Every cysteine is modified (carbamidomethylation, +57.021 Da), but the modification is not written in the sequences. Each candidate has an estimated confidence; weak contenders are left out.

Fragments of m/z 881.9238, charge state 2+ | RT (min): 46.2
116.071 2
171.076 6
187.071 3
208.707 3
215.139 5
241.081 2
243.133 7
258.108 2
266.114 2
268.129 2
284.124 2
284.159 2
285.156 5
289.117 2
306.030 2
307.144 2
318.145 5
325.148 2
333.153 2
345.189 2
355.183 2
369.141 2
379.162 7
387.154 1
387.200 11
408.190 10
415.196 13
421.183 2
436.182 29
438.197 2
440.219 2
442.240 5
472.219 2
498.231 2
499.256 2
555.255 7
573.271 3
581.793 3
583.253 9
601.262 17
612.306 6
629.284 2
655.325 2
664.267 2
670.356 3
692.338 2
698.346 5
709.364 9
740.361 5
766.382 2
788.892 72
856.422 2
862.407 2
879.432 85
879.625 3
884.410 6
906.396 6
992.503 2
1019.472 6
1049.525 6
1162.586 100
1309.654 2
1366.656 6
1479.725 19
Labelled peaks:
m/z 345.19: y3
m/z 442.24: y4
m/z 499.26: y5
m/z 612.31: y6
m/z 709.36: y7
m/z 766.38: y8
m/z 879.43: y9
m/z 440.22: y9^2
m/z 992.50: y10
m/z 1049.53: y11
m/z 1162.59: y12
m/z 581.79: y12^2
m/z 1309.65: y13
m/z 655.33: y13^2
m/z 1366.66: y14
m/z 1479.73: y15
m/z 740.36: y15^2
m/z 788.89: y16^2
m/z 187.07: b2
m/z 284.12: b3
m/z 601.26: b6
m/z 884.41: b9
m/z 692.34: y7-NH3
m/z 862.41: y9-NH3
m/z 266.11: b3-H2O
m/z 379.16: b4-H2O
m/z 436.18: b5-H2O
m/z 583.25: b6-H2O
m/z 856.42: a9
m/z 171.08: int P[+15.9949]G
m/z 268.13: int GPP[+15.9949]
m/z 284.16: int P[+15.9949]GL
m/z 318.15: int P[+15.9949]GF
m/z 325.15: int GPP[+15.9949]G
m/z 415.20: int PP[+15.9949]GF
m/z 438.20: int P[+15.9949]GPP[+15.9949]G
Proposed peptides:
* EGPP[+15.9949]GFP[+15.9949]GLP[+15.9949]GPP[+15.9949]GPP[+15.9949]GR - medium
Neutral mass: 1761.833 Da

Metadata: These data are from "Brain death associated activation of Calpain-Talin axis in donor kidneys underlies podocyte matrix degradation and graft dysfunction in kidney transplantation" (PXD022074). Species sampled: Homo sapiens. Digestion: trypsin. MS instrument: Q Exactive HF.